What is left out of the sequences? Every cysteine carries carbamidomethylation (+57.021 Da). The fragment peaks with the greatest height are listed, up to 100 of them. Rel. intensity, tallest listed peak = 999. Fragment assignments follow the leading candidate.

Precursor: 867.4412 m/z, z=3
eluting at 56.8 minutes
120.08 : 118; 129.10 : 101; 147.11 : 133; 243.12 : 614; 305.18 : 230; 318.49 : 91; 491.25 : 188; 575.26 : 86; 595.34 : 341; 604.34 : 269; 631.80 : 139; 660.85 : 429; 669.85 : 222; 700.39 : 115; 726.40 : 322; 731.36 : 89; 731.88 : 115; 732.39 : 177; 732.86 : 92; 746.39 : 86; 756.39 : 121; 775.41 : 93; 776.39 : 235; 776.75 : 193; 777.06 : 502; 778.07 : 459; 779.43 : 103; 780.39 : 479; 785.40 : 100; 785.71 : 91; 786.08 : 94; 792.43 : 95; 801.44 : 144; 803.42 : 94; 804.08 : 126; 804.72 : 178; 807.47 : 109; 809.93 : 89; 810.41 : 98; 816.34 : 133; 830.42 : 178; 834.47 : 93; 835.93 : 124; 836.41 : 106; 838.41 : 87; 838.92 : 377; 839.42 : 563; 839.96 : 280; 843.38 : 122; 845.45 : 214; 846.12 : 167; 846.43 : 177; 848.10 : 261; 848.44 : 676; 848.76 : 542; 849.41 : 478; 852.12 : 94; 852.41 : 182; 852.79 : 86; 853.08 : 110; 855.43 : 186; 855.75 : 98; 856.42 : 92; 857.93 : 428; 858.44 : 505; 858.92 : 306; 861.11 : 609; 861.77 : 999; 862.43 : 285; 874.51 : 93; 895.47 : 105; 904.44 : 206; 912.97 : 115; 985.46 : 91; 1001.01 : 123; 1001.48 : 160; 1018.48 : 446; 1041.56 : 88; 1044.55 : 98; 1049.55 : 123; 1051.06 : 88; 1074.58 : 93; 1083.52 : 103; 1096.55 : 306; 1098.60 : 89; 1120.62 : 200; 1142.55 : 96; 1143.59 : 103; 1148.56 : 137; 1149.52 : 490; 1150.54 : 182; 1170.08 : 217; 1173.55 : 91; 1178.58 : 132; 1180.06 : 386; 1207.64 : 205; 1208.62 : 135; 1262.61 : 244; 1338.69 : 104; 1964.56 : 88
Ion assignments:
mz,ion
120.08,Imm-F
129.10,y1-H2O
147.11,y1
305.18,y3
491.25,y5
575.26,y11++
595.34,b10-H2O++
604.34,y6
631.80,y12++
660.85,b11-H2O++
669.85,b11++
726.40,b12++
776.39,y8
861.77,p-NH3+++
874.51,b7
904.44,y9
912.97,b15++
1018.48,y10
1148.56,b20++
1149.52,y11
1262.61,y12
1338.69,b11
Suggested sequence: QLLKYDLFVSMIMNQDGLGESAK
ID confidence: 0.90
Mods: none; Monoisotopic mass: 2599.3026 Da; Precursor mass error: -0.3 ppm; Matched intensity: 27%; Bonds covered: 10 of 22; Order not shown by the fragments: Q1-L7, F8-M11, D16-G17, G19-E20, S21-A22

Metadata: Sample details: run type: standard. These are HCD spectra. The peptides are synthetic standards.